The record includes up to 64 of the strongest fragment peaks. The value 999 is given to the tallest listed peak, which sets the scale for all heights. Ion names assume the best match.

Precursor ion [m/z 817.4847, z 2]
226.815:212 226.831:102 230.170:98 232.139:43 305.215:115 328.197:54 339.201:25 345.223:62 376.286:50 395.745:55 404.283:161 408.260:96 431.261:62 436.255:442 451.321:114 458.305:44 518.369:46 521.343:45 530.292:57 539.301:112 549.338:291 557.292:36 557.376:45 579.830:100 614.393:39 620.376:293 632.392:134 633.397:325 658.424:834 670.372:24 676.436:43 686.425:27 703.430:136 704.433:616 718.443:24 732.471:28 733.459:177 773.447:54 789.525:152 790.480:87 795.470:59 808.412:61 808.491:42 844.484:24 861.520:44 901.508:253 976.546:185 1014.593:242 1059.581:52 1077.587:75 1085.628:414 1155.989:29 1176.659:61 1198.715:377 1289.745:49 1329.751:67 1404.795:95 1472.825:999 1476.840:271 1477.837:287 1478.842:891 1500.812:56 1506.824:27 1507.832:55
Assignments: y2 +GR at 232.139, y3 +L at 345.223, y4 +L at 458.305, y5 +V at 557.376, y6 +T at 658.424, y7 +D at 773.447, y8 +A at 844.484, y9 +G at 901.508, y10 +L at 1014.593, y11 +A at 1085.628, y12 +I at 1198.715, b1 +[TMTpro]-M at 436.255, b2 +I at 549.338, b3 +A at 620.376, b4 +L at 733.459, b5 +G at 790.480, b6 +A at 861.520, b7 +D at 976.546, b8 +T at 1077.587, b9 +V at 1176.659, b10 +L at 1289.745, y3-NH3 at 328.197, b8-H2O at 1059.581, a1 at 408.260, a2 at 521.343, cleaved tag at 305.215
Match: [TMTpro]-MIALGADTVLLGR, 99%
Chemical formula: C66[13C]7H129N17[15N]2O20S; Theoretical neutral mass: 1632.9558 Da; Precursor error: -0.6 ppm; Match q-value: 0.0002

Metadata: Protease for the digest: trypsin. The spectra were recorded on Orbitrap Fusion Lumos.